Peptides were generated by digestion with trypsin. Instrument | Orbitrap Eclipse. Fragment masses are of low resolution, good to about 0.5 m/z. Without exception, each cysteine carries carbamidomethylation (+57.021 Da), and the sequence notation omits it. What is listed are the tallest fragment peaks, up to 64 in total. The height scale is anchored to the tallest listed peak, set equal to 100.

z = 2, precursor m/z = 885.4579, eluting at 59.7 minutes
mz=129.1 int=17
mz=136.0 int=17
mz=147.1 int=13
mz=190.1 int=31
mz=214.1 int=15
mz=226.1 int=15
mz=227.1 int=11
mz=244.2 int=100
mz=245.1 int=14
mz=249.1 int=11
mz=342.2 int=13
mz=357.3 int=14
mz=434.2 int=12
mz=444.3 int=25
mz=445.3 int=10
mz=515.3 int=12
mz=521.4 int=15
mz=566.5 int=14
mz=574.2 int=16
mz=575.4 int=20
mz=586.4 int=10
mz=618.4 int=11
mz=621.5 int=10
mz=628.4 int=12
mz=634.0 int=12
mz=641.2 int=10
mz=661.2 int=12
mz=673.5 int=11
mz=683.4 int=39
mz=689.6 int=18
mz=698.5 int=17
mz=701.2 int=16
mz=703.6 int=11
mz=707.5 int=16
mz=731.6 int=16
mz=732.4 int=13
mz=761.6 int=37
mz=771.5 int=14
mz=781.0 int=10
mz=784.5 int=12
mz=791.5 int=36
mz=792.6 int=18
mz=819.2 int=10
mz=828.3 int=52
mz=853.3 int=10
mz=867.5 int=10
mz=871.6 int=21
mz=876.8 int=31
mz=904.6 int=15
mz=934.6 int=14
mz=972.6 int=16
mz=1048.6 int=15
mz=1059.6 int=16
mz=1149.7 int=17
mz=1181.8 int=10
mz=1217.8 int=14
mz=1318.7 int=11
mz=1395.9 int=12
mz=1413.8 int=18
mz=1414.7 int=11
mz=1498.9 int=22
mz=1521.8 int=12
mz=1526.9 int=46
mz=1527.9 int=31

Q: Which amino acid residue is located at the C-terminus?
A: Lysine, i.e. K.

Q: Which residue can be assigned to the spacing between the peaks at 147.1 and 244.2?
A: The peaks are 97.1 apart, matching proline (P) with residue mass 97.1.

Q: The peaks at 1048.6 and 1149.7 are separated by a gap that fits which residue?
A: The gap equals 101.1 and corresponds to threonine (T), which has a residue mass of 101.0.

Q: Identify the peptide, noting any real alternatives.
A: DLREASVYNTYTLPK, very strong, 99%

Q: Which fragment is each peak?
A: y1-H2O (129.1); immonium Y (136.0); y1 (147.1); y2 (244.2); y3 or a3 (357.3); y5 (621.5); b7 (771.5); y14 2+ (828.3); precursor-H2O 2+ (876.8); b8 (934.6); b9 (1048.6); b10 (1149.7); b12-H2O (1395.9); b12 (1413.8); b12 13C (1414.7); b13 (1526.9); b13 13C (1527.9)